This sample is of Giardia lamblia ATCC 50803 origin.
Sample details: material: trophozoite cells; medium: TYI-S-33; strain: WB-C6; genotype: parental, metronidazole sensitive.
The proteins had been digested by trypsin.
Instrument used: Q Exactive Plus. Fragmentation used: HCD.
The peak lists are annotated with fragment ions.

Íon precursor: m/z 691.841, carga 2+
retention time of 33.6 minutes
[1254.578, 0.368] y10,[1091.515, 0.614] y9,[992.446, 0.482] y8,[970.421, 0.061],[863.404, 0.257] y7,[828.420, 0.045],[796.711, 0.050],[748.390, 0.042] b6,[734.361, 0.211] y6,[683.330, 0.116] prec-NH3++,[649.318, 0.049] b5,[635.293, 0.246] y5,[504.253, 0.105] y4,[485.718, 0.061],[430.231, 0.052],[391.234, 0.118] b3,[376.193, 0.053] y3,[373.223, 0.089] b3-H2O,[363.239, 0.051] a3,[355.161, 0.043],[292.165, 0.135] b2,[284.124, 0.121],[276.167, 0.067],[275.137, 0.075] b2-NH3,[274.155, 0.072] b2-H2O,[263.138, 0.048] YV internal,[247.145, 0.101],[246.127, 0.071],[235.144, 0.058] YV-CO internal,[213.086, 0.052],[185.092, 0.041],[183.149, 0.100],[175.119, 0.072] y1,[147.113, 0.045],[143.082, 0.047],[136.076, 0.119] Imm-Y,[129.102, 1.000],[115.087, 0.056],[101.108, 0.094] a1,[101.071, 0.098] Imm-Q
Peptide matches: {"KYVEEVMQNSR": "very strong"}
Calculated mass: 1381.6660 Da
Intensity explained: 64%
Bond coverage: 9 of 10
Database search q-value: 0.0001
Protein's organism: Giardia intestinalis
Observed mass: 1381.667 Da
Order not fixed by the main ion series: N9-S10